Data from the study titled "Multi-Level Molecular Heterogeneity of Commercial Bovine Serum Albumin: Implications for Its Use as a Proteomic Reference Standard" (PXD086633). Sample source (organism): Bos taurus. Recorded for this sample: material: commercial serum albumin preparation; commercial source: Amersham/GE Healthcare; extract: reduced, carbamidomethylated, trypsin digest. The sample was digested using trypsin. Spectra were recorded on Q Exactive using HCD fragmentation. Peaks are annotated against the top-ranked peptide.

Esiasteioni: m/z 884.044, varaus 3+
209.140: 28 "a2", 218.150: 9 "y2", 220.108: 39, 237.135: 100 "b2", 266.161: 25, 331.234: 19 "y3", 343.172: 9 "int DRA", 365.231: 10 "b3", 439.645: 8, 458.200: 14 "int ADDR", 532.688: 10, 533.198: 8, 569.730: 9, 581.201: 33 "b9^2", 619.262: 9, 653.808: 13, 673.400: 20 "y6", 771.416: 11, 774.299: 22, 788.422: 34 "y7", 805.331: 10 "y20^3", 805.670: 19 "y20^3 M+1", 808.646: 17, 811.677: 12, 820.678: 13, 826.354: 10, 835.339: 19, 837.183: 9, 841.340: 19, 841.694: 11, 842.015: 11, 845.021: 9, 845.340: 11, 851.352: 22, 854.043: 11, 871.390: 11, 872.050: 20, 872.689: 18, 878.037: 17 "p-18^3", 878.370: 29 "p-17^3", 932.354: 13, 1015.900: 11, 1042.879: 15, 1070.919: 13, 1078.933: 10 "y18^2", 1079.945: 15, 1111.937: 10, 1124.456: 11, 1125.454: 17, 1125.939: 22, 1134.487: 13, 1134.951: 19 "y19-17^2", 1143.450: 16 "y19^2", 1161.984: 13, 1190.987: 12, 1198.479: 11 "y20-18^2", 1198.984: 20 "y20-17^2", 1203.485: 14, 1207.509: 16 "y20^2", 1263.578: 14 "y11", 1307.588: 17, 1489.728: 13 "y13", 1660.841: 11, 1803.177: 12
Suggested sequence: VHKEC(cam)C(cam)HGDLLEC(cam)ADDRADLAK + a calcium ion in place of two protons (+37.947 Da) (site open)
Probability: 0.40
Neutral mass: 2649.110 Da